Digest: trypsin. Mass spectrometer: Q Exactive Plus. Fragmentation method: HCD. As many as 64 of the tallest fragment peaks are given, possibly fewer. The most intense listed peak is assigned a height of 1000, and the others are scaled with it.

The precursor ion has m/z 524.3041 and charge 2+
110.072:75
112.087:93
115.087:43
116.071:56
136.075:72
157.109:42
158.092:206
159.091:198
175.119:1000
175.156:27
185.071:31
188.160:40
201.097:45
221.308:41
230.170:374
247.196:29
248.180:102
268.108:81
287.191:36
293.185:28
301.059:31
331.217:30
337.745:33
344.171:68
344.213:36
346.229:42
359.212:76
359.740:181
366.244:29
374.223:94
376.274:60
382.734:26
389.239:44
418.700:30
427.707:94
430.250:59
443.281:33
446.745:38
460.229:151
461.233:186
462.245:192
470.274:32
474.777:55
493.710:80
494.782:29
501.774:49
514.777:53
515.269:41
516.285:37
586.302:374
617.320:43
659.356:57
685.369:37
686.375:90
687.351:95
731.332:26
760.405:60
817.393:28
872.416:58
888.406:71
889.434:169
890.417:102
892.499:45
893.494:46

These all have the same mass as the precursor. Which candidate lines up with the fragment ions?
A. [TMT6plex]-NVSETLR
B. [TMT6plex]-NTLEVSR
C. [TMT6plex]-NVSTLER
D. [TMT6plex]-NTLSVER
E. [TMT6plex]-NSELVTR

A fits best.

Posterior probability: 0.95
Annotation: 112.087 (Imm-R-NH3), 157.109 (y1-H2O), 158.092 (y1-NH3), 175.119 (y1), 230.170 (intact tag), 344.213 (b1), 443.281 (b2), 659.356 (b4), 760.405 (b5)